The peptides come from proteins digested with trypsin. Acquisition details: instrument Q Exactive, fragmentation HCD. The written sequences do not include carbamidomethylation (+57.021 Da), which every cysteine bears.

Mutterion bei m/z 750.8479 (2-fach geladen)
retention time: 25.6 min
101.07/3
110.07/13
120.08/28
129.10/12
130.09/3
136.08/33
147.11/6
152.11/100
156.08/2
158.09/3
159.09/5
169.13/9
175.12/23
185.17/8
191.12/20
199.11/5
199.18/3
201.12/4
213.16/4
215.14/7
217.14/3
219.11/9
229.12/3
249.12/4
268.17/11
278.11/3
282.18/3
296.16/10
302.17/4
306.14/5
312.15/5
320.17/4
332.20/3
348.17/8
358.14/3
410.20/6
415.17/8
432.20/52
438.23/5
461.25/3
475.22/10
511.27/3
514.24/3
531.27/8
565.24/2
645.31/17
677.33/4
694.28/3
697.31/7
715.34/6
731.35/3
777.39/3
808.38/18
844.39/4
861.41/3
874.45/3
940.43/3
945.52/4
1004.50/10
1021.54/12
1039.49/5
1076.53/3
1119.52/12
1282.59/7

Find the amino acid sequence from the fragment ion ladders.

Charge 2+ and m/z 750.8479 put the neutral mass of the precursor at 1499.681 Da.

Starting from water plus a proton (19.018), the y series reads from the C-terminus:
y1 175.12: +156.10 = R
y3 432.20: +257.08 = a mass that would fit C(+57.02) + P
y4 531.27: +99.07 = V
y5 645.31: +114.04 = N
y6 808.38: +163.07 = Y
y? 1004.50: +196.12 = a mass that would fit P + V
y? 1119.52: +115.02 = D
y? 1282.59: +163.07 = Y
Delta (MH+ - last y): 218.10 = a mass that would fit A + F

So far the sequence reads {218.10}YD{196.12}YNV{257.08}R, with masses in place of the unread parts.

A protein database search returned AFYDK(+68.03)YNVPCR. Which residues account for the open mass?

- AF: calculated 218.106, observed 218.10
- K(+68.03): calculated 196.121, observed 196.12
- PC(+57.02): calculated 257.083, observed 257.08
The whole peptide comes to 1499.687 Da, against 1499.681 measured.

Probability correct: 99%
Labelled peaks:
- 175.12: y1
- 432.20: y3
- 531.27: y4
- 645.31: y5
- 808.38: y6
- 1004.50: y7
- 1119.52: y8
- 1282.59: y9
- 219.11: b2
- 158.09: y1-NH3
- 415.17: y3-NH3
- 514.24: y4-NH3
- 191.12: a2
- 278.11: int YN
- 312.15: int DK(+68.03)
- 475.22: int YDK(+68.03)
- 120.08: F immonium
- 136.08: Y immonium